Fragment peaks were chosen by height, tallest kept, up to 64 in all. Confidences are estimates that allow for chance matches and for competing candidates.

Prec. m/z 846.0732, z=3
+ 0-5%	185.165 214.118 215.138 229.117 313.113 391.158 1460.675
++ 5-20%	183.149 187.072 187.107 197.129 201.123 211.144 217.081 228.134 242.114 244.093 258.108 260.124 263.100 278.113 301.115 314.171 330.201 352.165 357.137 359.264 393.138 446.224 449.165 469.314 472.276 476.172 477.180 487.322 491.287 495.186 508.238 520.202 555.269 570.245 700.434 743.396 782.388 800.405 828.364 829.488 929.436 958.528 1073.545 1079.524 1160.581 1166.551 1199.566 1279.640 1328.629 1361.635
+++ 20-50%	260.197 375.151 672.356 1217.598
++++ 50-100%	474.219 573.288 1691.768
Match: (+57.02)-TTDVVVAGEFDQGSDEENVQVLK (75%)
Observed mass: 2535.198 Da
Marked peaks:
260.197: y(2) +LK
359.264: y(3) +V
487.322: y(4) +Q
700.434: y(6) +NV
958.528: y(8) +EE
1073.545: y(9) +D
1160.581: y(10) +S
1217.598: y(11) +G
1460.675: y(13) +DQ
260.124: b(2) +(+57.02)-TT
375.151: b(3) +D
474.219: b(4) +V
573.288: b(5) +V
672.356: b(6) +V
743.396: b(7) +A
469.314: y(4)-18
1328.629: y(12)-17
242.114: b(2)-18
357.137: b(3)-18
446.224: a(4)
187.072: internal-GE
214.118: internal-NV
217.081: internal-TD
228.134: internal-VQ
244.093: internal-DQ
258.108: internal-AGE
263.100: internal-FD
301.115: internal-DQG
314.171: internal-DVV
391.158: internal-FDQ
449.165: internal-GEFD
520.202: internal-EFDQ

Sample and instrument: The sample was sourced from Mus musculus. The sample: strain: NOD; material: pancreatic islets. Proteins were cut into peptides with trypsin. MS instrument: timsTOF. Processing: isotope clusters collapsed and converted to charge 1; other peaks left as measured.